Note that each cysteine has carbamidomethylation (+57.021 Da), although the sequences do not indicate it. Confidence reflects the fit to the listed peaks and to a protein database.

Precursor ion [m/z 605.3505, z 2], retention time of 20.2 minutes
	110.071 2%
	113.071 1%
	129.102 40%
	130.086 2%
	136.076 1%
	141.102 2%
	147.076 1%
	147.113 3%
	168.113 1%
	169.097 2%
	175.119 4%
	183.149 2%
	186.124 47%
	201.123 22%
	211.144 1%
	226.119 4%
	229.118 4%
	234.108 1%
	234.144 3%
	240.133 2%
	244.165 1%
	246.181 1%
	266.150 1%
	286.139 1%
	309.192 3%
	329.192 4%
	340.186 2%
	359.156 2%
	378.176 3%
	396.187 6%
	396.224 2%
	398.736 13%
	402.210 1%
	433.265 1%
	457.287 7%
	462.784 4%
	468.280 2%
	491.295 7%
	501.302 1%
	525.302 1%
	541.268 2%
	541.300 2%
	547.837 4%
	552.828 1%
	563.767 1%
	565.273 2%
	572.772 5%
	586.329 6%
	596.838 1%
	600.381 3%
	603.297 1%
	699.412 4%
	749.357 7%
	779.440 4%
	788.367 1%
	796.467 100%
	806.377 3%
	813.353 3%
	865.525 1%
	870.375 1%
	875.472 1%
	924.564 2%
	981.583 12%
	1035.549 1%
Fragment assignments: 175.119 (y1 +R) | 329.192 (y3 +GP) | 457.287 (y4 +K) | 586.329 (y5 +E) | 699.412 (y6 +I) | 796.467 (y7 +P) | 398.736 (y7²⁺) | 924.564 (y8 +K) | 462.784 (y8²⁺) | 981.583 (y9 +G) | 491.295 (y9²⁺) | 547.837 (y10²⁺ +I) | 229.118 (b2 +DI) | 286.139 (b3 +G) | 779.440 (y7-NH3) | 396.224 (b4-H2O) | 201.123 (a2) | 596.838 (p-NH3²⁺) | 183.149 (int PI-CO) | 186.124 (int GK) | 211.144 (int PI) | 340.186 (int PIE) | 468.280 (int KPIE) | 525.302 (int PIEKG)
Proposed peptides:
  DIGKPIEKGPR | 99%
Mods: none; Chemical formula: C53H92N16O16; Theoretical neutral mass: 1208.6877 Da; Precursor error: -1.1 ppm; Share of listed intensity explained: 68%; Taxon: Homo sapiens

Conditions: This sample is of Homo sapiens origin. Experimental condition: clinical group: histologically normal; time: adult; material: frontal cortex; extract: basic reversed-phase peptide fractionation; method: basic reversed-phase fractionation, LTQ Orbitrap Elite; fraction: 08. Proteins were proteolysed with trypsin. Frag. method: HCD.